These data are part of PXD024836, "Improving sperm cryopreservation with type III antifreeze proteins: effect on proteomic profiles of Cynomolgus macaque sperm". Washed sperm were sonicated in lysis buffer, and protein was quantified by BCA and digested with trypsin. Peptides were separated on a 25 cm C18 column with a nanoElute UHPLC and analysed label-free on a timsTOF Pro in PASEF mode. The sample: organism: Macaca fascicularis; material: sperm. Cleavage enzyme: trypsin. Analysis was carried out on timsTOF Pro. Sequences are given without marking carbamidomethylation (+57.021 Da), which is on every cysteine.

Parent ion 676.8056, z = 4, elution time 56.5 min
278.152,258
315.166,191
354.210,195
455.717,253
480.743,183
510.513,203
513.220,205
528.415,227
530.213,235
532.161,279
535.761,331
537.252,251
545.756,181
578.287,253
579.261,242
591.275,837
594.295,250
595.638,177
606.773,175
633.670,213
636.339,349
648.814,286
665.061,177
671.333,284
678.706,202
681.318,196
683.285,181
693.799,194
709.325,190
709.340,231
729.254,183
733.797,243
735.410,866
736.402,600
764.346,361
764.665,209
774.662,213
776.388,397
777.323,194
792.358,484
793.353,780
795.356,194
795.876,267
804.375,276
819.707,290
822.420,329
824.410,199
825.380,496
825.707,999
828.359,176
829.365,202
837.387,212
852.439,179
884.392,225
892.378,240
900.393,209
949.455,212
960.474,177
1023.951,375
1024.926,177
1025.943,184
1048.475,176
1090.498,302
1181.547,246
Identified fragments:
278.152: y2
315.166: VSQ internal
535.761: y9-H2O++
578.287: y5
594.295: y10++
693.799: b13++
709.340: y6
792.358: y21+++
795.876: y14++
822.420: y7
825.380: y22+++
825.707: y22+++ iso1
949.455: b9-H2O
1023.951: y18++
Candidate: MVVSQIDGHM[Oxidation]SGQMVEHLMNSVMK
Confidence: likely
Also possible: MVVSQIDGHMSGQM[Oxidation]VEHLMNSVMK - long shot
The peaks do not settle the modification site.
Precursor neutral mass: 2703.193 Da